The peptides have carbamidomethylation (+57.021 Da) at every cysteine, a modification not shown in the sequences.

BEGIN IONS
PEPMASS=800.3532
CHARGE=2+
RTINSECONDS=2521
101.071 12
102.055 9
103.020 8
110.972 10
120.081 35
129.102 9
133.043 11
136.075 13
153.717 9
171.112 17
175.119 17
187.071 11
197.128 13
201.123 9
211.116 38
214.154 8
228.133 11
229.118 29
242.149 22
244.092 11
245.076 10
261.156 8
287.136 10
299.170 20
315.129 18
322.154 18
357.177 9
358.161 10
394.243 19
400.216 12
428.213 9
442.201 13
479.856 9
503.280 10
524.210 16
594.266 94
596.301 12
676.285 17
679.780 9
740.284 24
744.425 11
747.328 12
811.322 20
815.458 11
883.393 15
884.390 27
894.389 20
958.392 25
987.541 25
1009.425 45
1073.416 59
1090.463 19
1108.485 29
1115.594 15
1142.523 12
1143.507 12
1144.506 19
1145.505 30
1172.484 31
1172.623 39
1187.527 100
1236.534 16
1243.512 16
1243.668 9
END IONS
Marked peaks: [(175.12, "y1 +R"), (322.15, "y2 +M[Oxidation]"), (524.21, "y4 +SD"), (740.28, "y6 +SE"), (811.32, "y7 +A"), (958.39, "y8 +F"), (1073.42, "y9 +D"), (1172.48, "y10 +V"), (1243.51, "y11 +A"), (171.11, "b2 +IG"), (357.18, "b4 +EG"), (428.21, "b5 +A"), (676.29, "y6-64"), (747.33, "y7-64"), (894.39, "y8-64"), (1009.43, "y9-64"), (1108.49, "y10-64"), (1145.51, "b12-18"), (400.22, "a5"), (228.13, "internal GAV"), (244.09, "internal GEG"), (315.13, "internal GEGA"), (102.06, "immonium E"), (120.08, "immonium F")]
Proposed peptide: IGEGAVDFASESDM[Oxidation]R
Chance of being right: 99%
PTMs: oxidation on M14; Molecular formula: C65H102N18O27S; Error: +2.2 ppm; Bond coverage: 10 of 14; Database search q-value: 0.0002; Observed mass: 1598.692 Da
Likely co-fragmented peptide: LDEAGGATAAQLELNK/2 at m/z 800.91, with b2 229.12, y2 261.16, b3 358.16, y4 503.28, y6 744.43, y7 815.46, y9 987.54, y11 1115.59, y12 1172.62

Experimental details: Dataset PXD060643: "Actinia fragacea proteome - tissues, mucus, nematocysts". The sample was obtained from Actinia fragacea. Experimental condition: material: nematocysts; extract: SDT buffer protein extract, trypsin digest. The proteins underwent trypsin digestion. Instrument | Q Exactive HF.